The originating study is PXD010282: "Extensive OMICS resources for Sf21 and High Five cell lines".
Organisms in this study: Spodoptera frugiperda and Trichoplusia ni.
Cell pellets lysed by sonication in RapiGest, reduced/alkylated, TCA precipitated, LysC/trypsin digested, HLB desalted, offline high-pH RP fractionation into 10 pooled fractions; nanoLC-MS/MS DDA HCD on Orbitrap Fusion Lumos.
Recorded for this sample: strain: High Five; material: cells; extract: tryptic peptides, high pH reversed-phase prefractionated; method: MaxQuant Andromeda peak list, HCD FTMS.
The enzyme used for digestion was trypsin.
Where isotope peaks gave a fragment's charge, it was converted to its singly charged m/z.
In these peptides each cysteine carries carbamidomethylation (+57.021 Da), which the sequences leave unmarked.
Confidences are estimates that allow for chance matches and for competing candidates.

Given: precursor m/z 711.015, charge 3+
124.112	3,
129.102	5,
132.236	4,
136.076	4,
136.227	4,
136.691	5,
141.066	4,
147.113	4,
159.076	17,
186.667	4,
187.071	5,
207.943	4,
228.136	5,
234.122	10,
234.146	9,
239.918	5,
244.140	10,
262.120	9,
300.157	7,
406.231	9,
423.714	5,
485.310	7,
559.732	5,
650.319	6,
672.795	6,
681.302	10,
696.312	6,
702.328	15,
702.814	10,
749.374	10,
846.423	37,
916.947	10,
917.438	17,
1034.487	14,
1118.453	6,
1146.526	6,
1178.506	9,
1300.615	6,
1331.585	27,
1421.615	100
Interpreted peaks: 129.10 (y_1-H2O); 147.11 (y_1); 159.08 (a_2); 187.07 (b_2); 234.15 (y_2); 300.16 (b_3); 406.23 (y_4); 423.71 (y_8++); 650.32 (y_12++); 749.37 (y_7); 846.42 (y_8)
What it could be:
1. DAINFISAHQTSPN[Deamidated]EVTASK (confidence 0.85)
Calculated monoisotopic mass: 2130.0229 Da
Intensity explained: 26%
Backbone bonds with an ion: 8 of 19
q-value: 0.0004
Order taken from the database: D1-A2, N4-A8, H9-S12, N14-V16, T17-A18